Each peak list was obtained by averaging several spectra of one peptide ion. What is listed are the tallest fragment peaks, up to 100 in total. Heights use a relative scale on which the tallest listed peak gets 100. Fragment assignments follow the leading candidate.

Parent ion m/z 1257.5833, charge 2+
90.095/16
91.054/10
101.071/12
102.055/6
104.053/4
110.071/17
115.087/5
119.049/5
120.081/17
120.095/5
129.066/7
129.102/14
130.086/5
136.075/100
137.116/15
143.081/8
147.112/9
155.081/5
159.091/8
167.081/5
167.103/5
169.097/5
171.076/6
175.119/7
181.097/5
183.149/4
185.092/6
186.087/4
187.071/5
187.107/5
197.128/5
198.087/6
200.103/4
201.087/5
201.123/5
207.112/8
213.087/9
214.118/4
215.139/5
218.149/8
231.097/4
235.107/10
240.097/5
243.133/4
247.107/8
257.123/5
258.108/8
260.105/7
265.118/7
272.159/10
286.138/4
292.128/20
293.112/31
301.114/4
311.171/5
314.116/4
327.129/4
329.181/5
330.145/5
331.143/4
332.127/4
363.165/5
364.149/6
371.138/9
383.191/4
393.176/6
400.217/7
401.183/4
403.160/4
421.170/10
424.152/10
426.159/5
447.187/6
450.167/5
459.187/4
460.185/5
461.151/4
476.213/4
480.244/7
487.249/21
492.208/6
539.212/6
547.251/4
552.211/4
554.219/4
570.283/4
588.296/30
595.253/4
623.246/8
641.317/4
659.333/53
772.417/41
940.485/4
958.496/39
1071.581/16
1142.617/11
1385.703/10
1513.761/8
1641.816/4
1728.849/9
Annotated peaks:
a(2): 101.071
imm(E): 102.055
imm(M): 104.053
b(2): 129.066
imm(Y): 136.075
imm(W): 159.091
int NA: 186.087
int AY-CO: 207.112
int AY: 235.107
int QE-H2O: 240.097
int QQ: 257.123
int QE: 258.108
int YE-CO: 265.118
y(2): 272.159
b(3): 292.128
int YE: 293.112
int EMA-H2O: 314.116
int EMA: 332.127
int AYE: 364.149
y(3)-NH3: 383.191
a(4): 393.176
y(3): 400.217
b(4)-H2O: 403.160
b(4): 421.170
int YEM: 424.152
y(4): 487.249
b(5): 552.211
y(5)-H2O: 570.283
y(5): 588.296
a(6): 595.253
b(6): 623.246
y(6)-H2O: 641.317
y(6): 659.333
y(7): 772.417
y(8)-H2O: 940.485
y(8): 958.496
y(9): 1071.581
y(10): 1142.617
y(12): 1385.703
y(13): 1513.761
y(14): 1641.816
y(15): 1728.849
Sequences that fit:
#1 GAYEMAYSQQENALWLATSQSR[Label:13C(6)15N(4)] (likely, 80%)
#2 GAYEMAYSQQENALWIATSQSR[Label:13C(6)15N(4)] (long shot, 20%)

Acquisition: Organism of origin: Escherichia coli. Fragmentation was done with HCD.